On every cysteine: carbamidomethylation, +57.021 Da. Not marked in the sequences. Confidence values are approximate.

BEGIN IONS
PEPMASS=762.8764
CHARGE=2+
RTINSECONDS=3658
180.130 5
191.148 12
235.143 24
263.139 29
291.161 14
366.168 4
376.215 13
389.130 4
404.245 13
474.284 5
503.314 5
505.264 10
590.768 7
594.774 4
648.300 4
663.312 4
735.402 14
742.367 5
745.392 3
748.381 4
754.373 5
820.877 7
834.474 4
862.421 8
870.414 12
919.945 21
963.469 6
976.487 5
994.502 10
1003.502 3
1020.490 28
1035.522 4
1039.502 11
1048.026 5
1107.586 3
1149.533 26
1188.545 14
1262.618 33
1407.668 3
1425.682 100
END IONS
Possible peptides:
- VYLEGTCVEWLR, 0.99
PTMs: only the fixed ones
Elemental formula: C69H105N17O20S
Theoretical neutral mass: 1523.7443 Da
Precursor error: -3.9 ppm
Matched intensity: 56%
Marked peaks: a2 235.143 | b2 263.139 | y3 474.284 | b4 505.264 | y6 862.421 | y7 963.469 | y8 1020.490 | y9 1149.533 | y10 1262.618 | y11-H2O 1407.668 | y11 1425.682

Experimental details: The sample was prepared from Homo sapiens. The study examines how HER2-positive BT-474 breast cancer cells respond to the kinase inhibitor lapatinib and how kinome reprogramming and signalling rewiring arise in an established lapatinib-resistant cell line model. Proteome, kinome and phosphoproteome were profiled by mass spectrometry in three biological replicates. Conditions of this sample: strain: BT-474; material: cultured breast cancer cells; extract: full proteome, hydrophilic strong anion exchange fractionation; fraction: 18. How were the ions fragmented? By HCD.